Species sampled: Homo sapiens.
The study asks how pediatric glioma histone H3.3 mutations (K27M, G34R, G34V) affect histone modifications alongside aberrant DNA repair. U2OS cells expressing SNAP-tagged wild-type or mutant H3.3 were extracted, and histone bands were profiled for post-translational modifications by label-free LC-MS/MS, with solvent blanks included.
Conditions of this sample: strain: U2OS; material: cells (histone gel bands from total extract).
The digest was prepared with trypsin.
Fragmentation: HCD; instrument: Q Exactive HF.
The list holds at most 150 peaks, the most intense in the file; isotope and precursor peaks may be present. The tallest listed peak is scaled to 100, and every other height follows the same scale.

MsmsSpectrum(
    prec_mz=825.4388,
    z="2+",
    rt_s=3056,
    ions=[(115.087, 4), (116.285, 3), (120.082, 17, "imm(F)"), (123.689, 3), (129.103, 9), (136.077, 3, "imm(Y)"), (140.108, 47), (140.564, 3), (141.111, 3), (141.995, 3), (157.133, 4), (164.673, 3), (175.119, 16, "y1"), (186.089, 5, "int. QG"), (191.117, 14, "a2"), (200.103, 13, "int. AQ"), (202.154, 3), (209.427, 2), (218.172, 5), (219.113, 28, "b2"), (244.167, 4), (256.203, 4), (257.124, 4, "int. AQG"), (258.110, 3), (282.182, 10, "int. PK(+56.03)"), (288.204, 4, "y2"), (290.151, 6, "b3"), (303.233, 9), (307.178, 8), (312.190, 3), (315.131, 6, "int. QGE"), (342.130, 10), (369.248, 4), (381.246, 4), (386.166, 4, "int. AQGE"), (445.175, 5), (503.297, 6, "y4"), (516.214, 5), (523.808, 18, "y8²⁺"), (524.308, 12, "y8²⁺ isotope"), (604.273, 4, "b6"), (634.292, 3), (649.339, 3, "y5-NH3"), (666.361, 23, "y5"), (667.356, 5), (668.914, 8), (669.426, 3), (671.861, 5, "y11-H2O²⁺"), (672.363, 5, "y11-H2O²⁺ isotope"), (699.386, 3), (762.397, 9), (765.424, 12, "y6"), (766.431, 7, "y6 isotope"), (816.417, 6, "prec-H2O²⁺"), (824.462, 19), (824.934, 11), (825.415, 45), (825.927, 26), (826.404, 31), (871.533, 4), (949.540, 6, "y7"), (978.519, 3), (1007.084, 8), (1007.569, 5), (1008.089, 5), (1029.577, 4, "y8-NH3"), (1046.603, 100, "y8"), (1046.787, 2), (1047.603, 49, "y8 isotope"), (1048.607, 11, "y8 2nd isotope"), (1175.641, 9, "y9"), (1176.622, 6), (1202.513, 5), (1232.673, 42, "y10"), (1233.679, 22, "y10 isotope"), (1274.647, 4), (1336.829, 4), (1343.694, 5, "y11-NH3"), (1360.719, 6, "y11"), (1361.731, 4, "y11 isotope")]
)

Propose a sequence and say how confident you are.
FAAQGEPK(+56.03)VYNTLR 90%

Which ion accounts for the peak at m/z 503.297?
m/z 503.297 = y4; the last 4 residues (NTLR), charge 1+.

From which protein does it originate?
Mitochondrial thiamine pyrophosphate carrier (SLC25A19, Q9HC21), residues 146 to 159.

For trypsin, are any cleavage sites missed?
Missed cleavages: none.

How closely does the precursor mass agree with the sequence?
The error is +3.5 ppm relative to the theoretical m/z of 825.4359.